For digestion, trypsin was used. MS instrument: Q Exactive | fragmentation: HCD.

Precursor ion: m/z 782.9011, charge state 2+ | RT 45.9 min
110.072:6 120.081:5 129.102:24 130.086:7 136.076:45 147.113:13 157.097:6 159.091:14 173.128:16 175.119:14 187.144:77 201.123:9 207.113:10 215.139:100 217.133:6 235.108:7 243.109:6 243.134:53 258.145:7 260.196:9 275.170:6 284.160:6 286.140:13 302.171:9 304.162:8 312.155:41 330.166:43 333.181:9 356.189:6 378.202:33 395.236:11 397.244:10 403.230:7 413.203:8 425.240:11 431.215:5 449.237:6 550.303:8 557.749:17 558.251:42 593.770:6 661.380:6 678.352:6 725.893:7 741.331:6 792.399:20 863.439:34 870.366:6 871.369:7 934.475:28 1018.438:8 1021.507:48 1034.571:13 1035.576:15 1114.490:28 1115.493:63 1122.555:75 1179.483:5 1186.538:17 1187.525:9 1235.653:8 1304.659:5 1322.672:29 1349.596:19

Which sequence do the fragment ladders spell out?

For the precursor at m/z 782.9011 in charge state 2+, the neutral mass is 1563.788 Da.

Beginning at water plus a proton (19.018), read the y ions from the C-terminus:
y1 175.119: +156.101 = R
y2 304.162: +129.043 = E
y3 403.230: +99.068 = V
y4 550.303: +147.073 = F
y5 678.352: +128.049 = Q
y6 792.399: +114.047 = N
y7 863.439: +71.040 = A
y8 934.475: +71.036 = A
y9 1021.507: +87.032 = S
y10 1122.555: +101.048 = T
y12 1322.672: +200.117 = a gap, perhaps L/I + S, or T + V
MH+ exceeds the last y ion by 242.12, corresponding to a gap, perhaps E + L/I, or K + N

b-ion series, N-terminus onward, starting at 1.007 (a proton):
b2 243.134: +242.127 = a gap, perhaps E + L/I, or K + N
b3 330.166: +87.032 = S

The complement of y 1122.555 lies 113.08 from b 330.166: L/I

Partial sequence: <gap 242.127>SLTSAANQFVER. L stands for leucine or isoleucine, which have the same mass.

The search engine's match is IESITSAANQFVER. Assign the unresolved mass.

IE weighs 242.127, for the gap of 242.127.
Total: 1563.789 Da calculated, 1563.788 Da from the precursor.

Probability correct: 0.99
Fragment matches: 215.139 a2+; 1122.555 y10+; 243.134 b2+; 1021.507 y9+; 330.166 b3+; 312.155 b3-H2O+; 863.439 y7+; 1322.672 y12+; 934.475 y8+; 792.399 y6+; 173.128 internal-SI-CO; 175.119 y1+; 425.240 b4-H2O+; 302.171 a3+; 201.123 internal-SI; 304.162 y2+; 550.303 y4+; 403.230 y3+; 243.109 internal-NQ; 678.352 y5+; 431.215 internal-ESIT; 120.081 imm F; 1304.659 y12-H2O+